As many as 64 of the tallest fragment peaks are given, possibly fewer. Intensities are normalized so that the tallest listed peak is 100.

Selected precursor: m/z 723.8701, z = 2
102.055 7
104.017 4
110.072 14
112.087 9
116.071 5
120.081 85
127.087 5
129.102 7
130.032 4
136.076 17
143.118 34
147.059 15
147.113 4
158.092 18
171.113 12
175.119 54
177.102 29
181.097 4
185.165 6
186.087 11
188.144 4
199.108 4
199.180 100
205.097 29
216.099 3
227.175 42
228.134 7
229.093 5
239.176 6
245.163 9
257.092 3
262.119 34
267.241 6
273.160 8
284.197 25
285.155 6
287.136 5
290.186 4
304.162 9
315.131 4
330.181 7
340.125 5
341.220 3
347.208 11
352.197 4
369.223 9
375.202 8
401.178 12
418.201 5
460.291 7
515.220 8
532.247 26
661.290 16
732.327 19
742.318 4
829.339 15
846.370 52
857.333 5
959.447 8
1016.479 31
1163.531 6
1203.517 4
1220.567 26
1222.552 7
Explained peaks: y(1) at 175.119, y(2) at 304.162, y(3) at 418.201, y(4) at 532.247, y(5) at 661.290, y(6) at 732.327, y(7) at 846.370, y(8) at 959.447, y(9) at 1016.479, y(11) at 1220.567, b(2) at 227.175, b(3) at 284.197, y(1)-NH3 at 158.092, y(2)-NH3 at 287.136, y(3)-NH3 at 401.178, y(4)-NH3 at 515.220, y(7)-NH3 at 829.339, a(2) at 199.180, int(LG-CO) at 143.118, int(LG) at 171.113, int(GF-CO) at 177.102, int(NA) at 186.087, int(GF) at 205.097, int(IN) at 228.134, int(NN) at 229.093, int(GFG) at 262.119, int(GIN) at 285.155, int(NAE) at 315.131, int(LGFG) at 375.202, imm. E at 102.055, imm. R-NH3 at 112.087, imm. F at 120.081
Rank 1: LLGFGINAENNER
How sure: 0.50
Alternatives: LIGFGINAENNER 0.50
Observed mass: 1445.726 Da

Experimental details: Protein digestion was performed with trypsin. The method of fragmentation was HCD.